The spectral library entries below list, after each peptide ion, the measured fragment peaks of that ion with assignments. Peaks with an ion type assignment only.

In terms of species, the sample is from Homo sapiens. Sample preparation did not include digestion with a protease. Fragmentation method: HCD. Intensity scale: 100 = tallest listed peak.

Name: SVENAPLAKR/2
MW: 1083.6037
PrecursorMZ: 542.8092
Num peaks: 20
159.113 100 a2
175.119 14 y1
187.108 44 b2
244.095 5 int EN
315.127 6 int ENA
316.150 11 b3
374.252 7 y3
385.240 7 y7(2+)
430.194 6 b4
440.750 27 y8-H2O(2+)
449.759 23 y8(2+)
487.336 6 y4
499.293 6 y9(2+)
501.229 12 b5
584.387 83 y5
655.428 20 y6
752.436 6 y7-NH3
769.468 52 y7
881.489 27 y8-NH3
898.506 74 y8
Confidence in the match: 0.99

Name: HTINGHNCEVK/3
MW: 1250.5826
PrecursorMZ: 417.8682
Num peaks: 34
110.071 100 immonium H
129.102 39 y1-H2O
130.086 25 y1-NH3
147.113 24 y1
167.093 3 int GH-CO
195.087 5 int GH
211.119 3 a2
218.059 8 int NC
239.114 18 b2
246.182 23 y2
321.658 5 b6-H2O(2+)
330.663 8 b6(2+)
347.101 9 int NCE
352.199 3 b3
365.174 4 y6(2+)
378.678 9 b7-H2O(2+)
387.685 14 b7(2+)
411.860 3 prec-H2O(3+)
412.194 6 prec-NH3(3+)
430.186 14 b8-H2O(2+)
439.189 19 b8(2+)
450.705 3 y8(2+)
478.235 4 y4
484.165 3 int HNCE
494.706 9 b9-H2O(2+)
495.200 11 b9-NH3(2+)
503.710 10 b9(2+)
505.251 9 b5-H2O
523.264 13 b5
592.277 13 y5
642.307 3 b6-H2O
660.324 3 b6
729.328 4 y6
900.388 8 y8
Confidence in the match: 0.99

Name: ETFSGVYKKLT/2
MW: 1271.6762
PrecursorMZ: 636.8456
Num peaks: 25
120.081 100 immonium F
136.076 33 immonium Y
203.104 40 a2
213.089 42 b2-H2O
215.141 46 y2-H2O
231.099 40 b2
233.148 19 y2
244.133 18 int SGV
360.158 29 b3-H2O
361.246 34 y3
391.201 26 int FSGV
447.191 19 b4-H2O
448.272 35 y8(2+)
512.805 19 y9-H2O(2+)
521.804 32 y9(2+)
568.317 44 b10-H2O(2+)
577.326 25 b10(2+)
603.288 22 b6-H2O
627.857 59 prec-H2O(2+)
652.407 30 y5
808.510 23 y7
895.535 45 y8
1023.538 19 b9-NH3
1040.540 23 b9
1042.603 49 y9
Confidence in the match: 0.99

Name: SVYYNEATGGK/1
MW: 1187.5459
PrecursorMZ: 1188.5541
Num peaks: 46
129.102 14 y1-H2O
136.076 76 immonium Y
147.112 8 y1
159.112 12 a2
186.123 7 y2-H2O
187.108 23 b2
204.135 18 y2
244.093 33 int NE
261.156 48 y3
278.114 25 int YN
297.120 11 int NEA-H2O
299.139 29 int YY-CO
315.131 28 int NEA
327.135 18 int YY
344.193 7 y4-H2O
350.171 78 b3
362.204 99 y4
407.156 33 int YNE
415.228 20 y5-H2O
416.177 8 int NEAT
433.240 100 y5
441.176 35 int YYN
478.194 14 int YNEA
485.241 11 a4
513.231 11 b4
544.277 26 y6-H2O
562.285 61 y6
570.218 29 int YYNE
610.249 10 b5-NH3
627.275 8 b5
658.314 9 y7-H2O
659.298 19 y7-NH3
676.327 66 y7
738.311 12 b6-H2O
739.298 9 b6-NH3
756.318 36 b6
809.351 8 b7-H2O
810.324 7 b7-NH3
822.363 8 y8-NH3
827.354 6 b7
839.389 53 y8
984.443 9 y9-H2O
985.420 8 b9
1002.455 55 y9
1170.553 23 prec-H2O
1171.531 16 prec-NH3
Confidence in the match: 0.99

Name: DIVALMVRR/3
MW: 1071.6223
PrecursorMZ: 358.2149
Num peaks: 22
112.087 4 immonium R-NH3
143.118 11 int VA-CO
157.134 8 int AL-CO
171.113 14 int VA
175.119 27 y1
185.129 4 int AL
201.124 100 a2
229.119 5 b2
281.169 4 y4(2+)
284.199 3 int IVA
314.195 4 y2-NH3
316.169 4 int ALM
337.711 11 y5(2+)
373.230 28 y6(2+)
413.263 6 y3-NH3
422.763 53 y7(2+)
430.291 4 y3
544.301 16 y4-NH3
561.328 6 y4
657.388 9 y5-NH3
674.422 4 y5
745.452 6 y6
Confidence in the match: 0.99